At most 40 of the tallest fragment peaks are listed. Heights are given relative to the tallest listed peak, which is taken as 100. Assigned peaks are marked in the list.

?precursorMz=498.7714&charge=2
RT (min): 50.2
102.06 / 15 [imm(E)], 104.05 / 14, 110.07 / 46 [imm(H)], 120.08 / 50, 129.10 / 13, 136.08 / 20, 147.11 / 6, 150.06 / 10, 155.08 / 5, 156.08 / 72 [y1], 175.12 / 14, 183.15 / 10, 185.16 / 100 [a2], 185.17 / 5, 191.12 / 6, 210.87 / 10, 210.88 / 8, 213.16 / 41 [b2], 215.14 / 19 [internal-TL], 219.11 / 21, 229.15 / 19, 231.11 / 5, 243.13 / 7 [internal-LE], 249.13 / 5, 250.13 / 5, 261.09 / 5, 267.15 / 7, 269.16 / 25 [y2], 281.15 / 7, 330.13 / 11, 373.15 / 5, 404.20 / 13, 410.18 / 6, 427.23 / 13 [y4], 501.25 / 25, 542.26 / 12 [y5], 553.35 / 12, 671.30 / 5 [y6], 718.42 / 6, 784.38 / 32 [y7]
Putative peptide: IVLEDGTLH
How sure: confident, 99%
PTMs: none | Molecular formula: C44H73N11O15 | Calculated monoisotopic mass: 995.5288 Da | Explained intensity: 55% | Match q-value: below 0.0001 | Protein: Dihydropyrimidinase-related protein 2 (DPYSL2, Q16555) | Taxon: Homo sapiens | Order not shown by the fragments: I1-V2, G6-T7

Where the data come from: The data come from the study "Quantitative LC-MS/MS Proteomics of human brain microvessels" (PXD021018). Material from Homo sapiens was analysed. The sample: material: brain microvessels; extract: tryptic peptides (FASP). The enzyme used for digestion was trypsin. Instrument used: Q Exactive HF. Fragmentation used: HCD.